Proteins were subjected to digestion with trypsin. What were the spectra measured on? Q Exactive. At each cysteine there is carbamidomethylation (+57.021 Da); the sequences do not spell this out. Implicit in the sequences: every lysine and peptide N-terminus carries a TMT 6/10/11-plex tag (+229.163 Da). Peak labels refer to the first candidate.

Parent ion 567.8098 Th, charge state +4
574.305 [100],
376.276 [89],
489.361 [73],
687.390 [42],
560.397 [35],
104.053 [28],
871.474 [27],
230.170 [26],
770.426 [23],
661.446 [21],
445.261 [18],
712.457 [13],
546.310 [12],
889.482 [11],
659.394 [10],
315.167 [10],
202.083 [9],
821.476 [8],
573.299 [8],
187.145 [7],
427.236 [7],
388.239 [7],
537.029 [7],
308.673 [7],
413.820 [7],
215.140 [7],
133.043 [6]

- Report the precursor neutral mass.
  2267.210 Da, calculated as (m/z − 1.00728) × 4.

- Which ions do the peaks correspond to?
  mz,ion
376.276,y1 +K
489.361,y2 +I
560.397,y3 +A
661.446,y4 +T
821.476,y5 +C
388.239,b2 +GT
445.261,b3 +G
574.305,b4 +E
687.390,b5 +L
889.482,b7 +TT
770.426,b6-H2O
871.474,b7-H2O
546.310,a4
659.394,a5
187.145,internal LT-CO
202.083,internal NS
215.140,internal LT
315.167,internal LNS
104.053,immonium M
133.043,immonium C(cam)
230.170,tag ion

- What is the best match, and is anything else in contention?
  GTGELTTLLNSMCTAIK
Confidence: firm